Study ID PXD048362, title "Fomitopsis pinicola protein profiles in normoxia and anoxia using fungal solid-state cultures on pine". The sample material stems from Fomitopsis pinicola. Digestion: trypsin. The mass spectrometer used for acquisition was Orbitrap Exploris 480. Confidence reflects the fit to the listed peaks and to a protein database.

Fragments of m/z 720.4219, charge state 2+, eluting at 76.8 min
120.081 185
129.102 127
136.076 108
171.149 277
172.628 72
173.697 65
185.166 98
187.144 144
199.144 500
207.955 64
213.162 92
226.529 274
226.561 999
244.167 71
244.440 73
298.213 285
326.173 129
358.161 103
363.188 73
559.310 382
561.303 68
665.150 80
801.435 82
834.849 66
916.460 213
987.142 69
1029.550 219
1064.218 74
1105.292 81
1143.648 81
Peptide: VVVILDEIPVESK
Assignment confidence: firm
Mods: none | Error: +0.7 ppm | Intensity explained: 46% | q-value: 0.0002 | Observed mass: 1438.829 Da | Order not fixed by the main ion series: E7-I8, P9-V10, E11-K13
Peak annotations:
mz,ion
129.10,y1-H2O
171.15,a2
199.14,b2
298.21,b3
326.17,internal-PVE
358.16,internal-LDE
363.19,y3
559.31,y5
801.44,y7
916.46,y8
1029.55,y9